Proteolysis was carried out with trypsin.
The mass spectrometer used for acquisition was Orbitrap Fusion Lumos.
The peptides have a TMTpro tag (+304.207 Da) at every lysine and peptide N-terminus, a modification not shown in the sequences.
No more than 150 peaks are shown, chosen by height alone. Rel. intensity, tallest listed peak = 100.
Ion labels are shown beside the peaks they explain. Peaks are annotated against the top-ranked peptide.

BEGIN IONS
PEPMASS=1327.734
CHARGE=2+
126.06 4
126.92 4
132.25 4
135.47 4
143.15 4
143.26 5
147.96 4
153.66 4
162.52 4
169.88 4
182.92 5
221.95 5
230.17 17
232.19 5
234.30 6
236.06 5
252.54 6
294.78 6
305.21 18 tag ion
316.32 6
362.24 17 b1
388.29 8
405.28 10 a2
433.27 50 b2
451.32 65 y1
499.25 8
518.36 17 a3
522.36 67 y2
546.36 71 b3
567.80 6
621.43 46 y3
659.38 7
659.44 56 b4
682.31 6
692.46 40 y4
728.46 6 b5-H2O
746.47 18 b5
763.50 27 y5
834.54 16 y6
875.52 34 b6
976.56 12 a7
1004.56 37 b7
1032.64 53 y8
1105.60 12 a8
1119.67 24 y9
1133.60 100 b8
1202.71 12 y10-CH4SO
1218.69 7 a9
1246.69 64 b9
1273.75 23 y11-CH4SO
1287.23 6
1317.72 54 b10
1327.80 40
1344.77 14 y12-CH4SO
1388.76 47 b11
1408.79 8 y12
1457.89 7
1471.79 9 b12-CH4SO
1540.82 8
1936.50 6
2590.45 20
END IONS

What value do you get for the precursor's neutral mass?
Using (m/z − 1.00728) × 2, the mass is 2653.453 Da.

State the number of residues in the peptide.
Length: 21 residues.

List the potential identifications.
1. GAILSEEELAAM[Oxidation]SPTAAAVAK, probability 99%

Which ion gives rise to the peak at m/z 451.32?
At m/z 451.32: y1, corresponding to the last residue (K), charge 1+.

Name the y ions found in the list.
y1, y2, y3, y4, y5, y6, y8, y9 and y12.